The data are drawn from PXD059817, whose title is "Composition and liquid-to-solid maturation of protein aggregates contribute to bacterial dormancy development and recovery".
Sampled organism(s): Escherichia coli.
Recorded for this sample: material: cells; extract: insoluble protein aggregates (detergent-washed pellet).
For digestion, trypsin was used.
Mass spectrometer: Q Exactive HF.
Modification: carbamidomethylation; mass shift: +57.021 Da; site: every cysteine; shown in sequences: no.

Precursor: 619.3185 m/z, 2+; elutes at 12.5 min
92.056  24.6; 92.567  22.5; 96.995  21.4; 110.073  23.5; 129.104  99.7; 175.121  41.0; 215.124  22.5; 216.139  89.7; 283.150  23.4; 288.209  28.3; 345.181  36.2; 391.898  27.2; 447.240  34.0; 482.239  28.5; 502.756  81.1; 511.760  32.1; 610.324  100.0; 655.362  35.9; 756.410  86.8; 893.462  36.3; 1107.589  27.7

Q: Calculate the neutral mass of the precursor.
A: 1236.622 Da, obtained as 2 × (m/z − 1.00728).

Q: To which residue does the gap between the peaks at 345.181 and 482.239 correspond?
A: A difference of 137.058 is observed; it matches histidine (H), residue mass 137.059.

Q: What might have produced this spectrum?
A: SKEHTTEHLR (confidence 99%)

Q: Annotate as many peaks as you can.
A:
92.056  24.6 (unassigned); 92.567  22.5 (unassigned); 96.995  21.4 (unassigned); 110.073  23.5 (Imm-H); 129.104  99.7 (unassigned); 175.121  41.0 (y(1)+); 215.124  22.5 (unassigned); 216.139  89.7 (b(2)+); 283.150  23.4 (unassigned); 288.209  28.3 (y(2)+); 345.181  36.2 (b(3)+); 391.898  27.2 (unassigned); 447.240  34.0 (y(7)++); 482.239  28.5 (b(4)+); 502.756  81.1 (y(8)-H2O++); 511.760  32.1 (y(8)++); 610.324  100.0 (p-H2O++); 655.362  35.9 (y(5)+); 756.410  86.8 (y(6)+); 893.462  36.3 (y(7)+); 1107.589  27.7 (unassigned)

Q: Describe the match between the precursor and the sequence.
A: Error in ppm: +1.1 (calculated m/z 619.3178).